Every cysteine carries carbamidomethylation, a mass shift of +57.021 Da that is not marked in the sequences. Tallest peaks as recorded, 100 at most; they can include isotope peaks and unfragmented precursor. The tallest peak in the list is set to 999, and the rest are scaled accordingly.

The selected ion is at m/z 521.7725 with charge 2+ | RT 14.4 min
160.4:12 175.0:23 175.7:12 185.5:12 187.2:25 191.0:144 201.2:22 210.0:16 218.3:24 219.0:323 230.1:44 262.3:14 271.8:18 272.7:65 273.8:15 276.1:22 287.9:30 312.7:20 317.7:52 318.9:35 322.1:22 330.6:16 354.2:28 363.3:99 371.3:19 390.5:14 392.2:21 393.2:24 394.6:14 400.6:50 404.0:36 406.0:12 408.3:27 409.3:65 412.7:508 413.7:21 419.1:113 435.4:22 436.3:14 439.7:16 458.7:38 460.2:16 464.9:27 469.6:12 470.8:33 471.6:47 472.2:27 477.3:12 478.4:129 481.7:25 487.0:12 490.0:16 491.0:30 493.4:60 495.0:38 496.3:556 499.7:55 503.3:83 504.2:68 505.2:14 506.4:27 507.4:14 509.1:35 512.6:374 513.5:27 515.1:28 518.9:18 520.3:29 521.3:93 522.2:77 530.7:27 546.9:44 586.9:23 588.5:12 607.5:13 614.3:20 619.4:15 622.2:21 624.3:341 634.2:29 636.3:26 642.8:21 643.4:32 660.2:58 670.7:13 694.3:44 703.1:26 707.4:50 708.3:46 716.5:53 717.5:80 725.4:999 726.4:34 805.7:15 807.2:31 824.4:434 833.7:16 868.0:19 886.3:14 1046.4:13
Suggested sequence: SMVTKSSFR - 99%
Mods: none
Calculated mass: 1041.5277 Da
Mass error: +2.6 ppm
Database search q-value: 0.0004
Species: Trichococcus patagoniensis
Precursor neutral mass: 1041.530 Da
Order taken from the database: none
Peak annotations: 175.0 = y(1), 191.0 = a(2), 219.0 = b(2), 322.1 = y(2), 363.3 = y(6)(2+), 392.2 = y(3)-17, 409.3 = y(3), 412.7 = y(7)(2+), 419.1 = b(4), 478.4 = y(8)(2+), 496.3 = y(4), 512.6 = parent-18(2+), 624.3 = y(5), 634.2 = b(6), 707.4 = y(6)-18, 725.4 = y(6), 726.4 = y(6) 13C, 824.4 = y(7)

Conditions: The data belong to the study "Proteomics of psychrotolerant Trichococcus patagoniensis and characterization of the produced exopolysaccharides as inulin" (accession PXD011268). This sample is of Trichococcus patagoniensis origin. Conditions of this sample: strain: DSM 18806T; material: cells; treatment: growth at 0 °C; extract: French press lysate, in-gel tryptic digest; fraction: gel slice b. Digestion protease: trypsin. Fragmentation by CID; spectra measured on LTQ Orbitrap. Fragment masses are of low resolution, good to about 0.5 m/z.